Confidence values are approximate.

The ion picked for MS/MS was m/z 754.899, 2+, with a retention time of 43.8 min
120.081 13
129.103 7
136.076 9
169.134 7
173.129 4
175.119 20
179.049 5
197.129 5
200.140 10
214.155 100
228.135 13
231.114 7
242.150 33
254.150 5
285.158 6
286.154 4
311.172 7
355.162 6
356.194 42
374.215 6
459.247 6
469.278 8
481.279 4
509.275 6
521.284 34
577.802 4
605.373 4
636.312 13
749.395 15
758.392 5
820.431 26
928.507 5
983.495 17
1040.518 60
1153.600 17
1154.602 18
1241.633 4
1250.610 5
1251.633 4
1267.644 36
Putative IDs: {"[Carbamidomethyl]-ALNLGYALDFAQR": 0.65}
Observed mass: 1507.783 Da
Identified fragments: [(175.12, "y_1"), (374.22, "y_3"), (521.28, "y_4"), (636.31, "y_5"), (749.40, "y_6"), (820.43, "y_7"), (983.50, "y_8"), (1040.52, "y_9"), (1153.60, "y_10"), (1267.64, "y_11"), (242.15, "b_2"), (356.19, "b_3"), (469.28, "b_4"), (286.15, "y_2-NH3"), (1250.61, "y_11-NH3"), (509.28, "b_5-NH3"), (214.16, "a_2"), (200.14, "int(LN-CO)"), (228.14, "int(LN)"), (285.16, "int(NLG)"), (120.08, "Imm-F"), (136.08, "Imm-Y"), (1154.60, "y_10 isotope")]

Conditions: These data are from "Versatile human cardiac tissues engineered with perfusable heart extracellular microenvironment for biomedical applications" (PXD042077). The sample derives from Sus scrofa domesticus. Proteolysis: trypsin. Data were collected with HCD fragmentation on Q Exactive HF.